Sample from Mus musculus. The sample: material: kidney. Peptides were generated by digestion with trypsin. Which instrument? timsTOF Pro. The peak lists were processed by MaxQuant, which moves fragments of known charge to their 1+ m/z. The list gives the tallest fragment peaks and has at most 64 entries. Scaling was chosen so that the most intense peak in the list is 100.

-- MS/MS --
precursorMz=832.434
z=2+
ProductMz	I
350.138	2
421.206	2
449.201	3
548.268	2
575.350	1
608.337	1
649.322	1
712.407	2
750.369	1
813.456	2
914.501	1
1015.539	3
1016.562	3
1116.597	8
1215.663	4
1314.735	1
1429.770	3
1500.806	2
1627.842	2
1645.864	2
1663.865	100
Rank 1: YADVVTTTTHK(+58.01)TLR, 70% / none of these, 30%
Ions assigned: 350.138 -> b3; 421.206 -> a4; 449.201 -> b4; 548.268 -> b5; 575.350 -> y4; 608.337 -> y10++; 649.322 -> b6; 712.407 -> y5; 750.369 -> b7; 813.456 -> y6; 914.501 -> y7; 1015.539 -> y8; 1116.597 -> y9; 1215.663 -> y10; 1314.735 -> y11; 1429.770 -> y12; 1500.806 -> y13; 1663.865 -> precursor